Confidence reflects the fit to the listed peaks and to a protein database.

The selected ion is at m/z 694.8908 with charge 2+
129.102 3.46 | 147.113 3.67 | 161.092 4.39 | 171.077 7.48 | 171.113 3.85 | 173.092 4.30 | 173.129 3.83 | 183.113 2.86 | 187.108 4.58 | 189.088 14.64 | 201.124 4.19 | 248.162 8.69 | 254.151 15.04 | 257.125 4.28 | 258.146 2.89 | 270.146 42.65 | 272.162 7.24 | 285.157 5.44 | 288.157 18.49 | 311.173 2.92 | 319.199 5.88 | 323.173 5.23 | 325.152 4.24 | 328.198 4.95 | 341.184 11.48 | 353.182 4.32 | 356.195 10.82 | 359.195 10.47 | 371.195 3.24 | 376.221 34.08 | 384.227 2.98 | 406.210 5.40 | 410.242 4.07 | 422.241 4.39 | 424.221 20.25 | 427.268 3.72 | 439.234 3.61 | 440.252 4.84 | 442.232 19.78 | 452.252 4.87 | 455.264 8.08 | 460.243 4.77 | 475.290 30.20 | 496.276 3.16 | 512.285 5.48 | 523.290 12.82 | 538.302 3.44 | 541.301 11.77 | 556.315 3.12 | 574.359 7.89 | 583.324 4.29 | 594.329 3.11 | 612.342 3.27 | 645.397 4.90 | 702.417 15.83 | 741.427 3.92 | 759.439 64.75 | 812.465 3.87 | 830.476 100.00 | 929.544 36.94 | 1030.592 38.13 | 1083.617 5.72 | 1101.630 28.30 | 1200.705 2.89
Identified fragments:
y1-H2O	129.10
y1	147.11
a2	161.09
b2-H2O	171.08
internal VA	171.11
internal AT	173.09
internal TV-CO	173.13
internal TV-H2O	183.11
internal SV	187.11
b2	189.09
internal TV	201.12
y2	248.16
internal VAT-H2O	254.15
internal AGGA	257.13
internal SVA	258.15
b3-H2O	270.15
internal VAT	272.16
internal VAGG	285.16
b3	288.16
y3	319.20
b4-H2O	341.18
b4	359.20
y4	376.22
b5-H2O	442.23
b5	460.24
y5	475.29
b6-H2O	541.30
y6	574.36
b7-H2O	612.34
y7	645.40
y8	702.42
y9-H2O	741.43
y9	759.44
y10-H2O	812.47
y10	830.48
y11	929.54
y12	1030.59
y13-H2O	1083.62
y13	1101.63
y14	1200.71
Ranking:
1) TSVATVAGGAVVGATK	confident, 99%
Mods: none | Elemental formula: C59H105N17O21 | Precursor error: -0.0 ppm | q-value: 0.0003 | Protein match: 205 kDa microtubule-associated protein (Map205, P23226) | Location: 786-801 | Species: Drosophila melanogaster | Neutral mass: 1387.767 Da | Stretches of unproven order: T1-S2

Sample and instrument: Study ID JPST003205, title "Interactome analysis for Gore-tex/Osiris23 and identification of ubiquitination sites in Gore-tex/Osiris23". The sample originates from Drosophila melanogaster. Sample details: strain: Schneider 2 (S2) cells; material: cultured cells; medium: Sf-900II serum-free medium. Proteolysis was carried out with trypsin.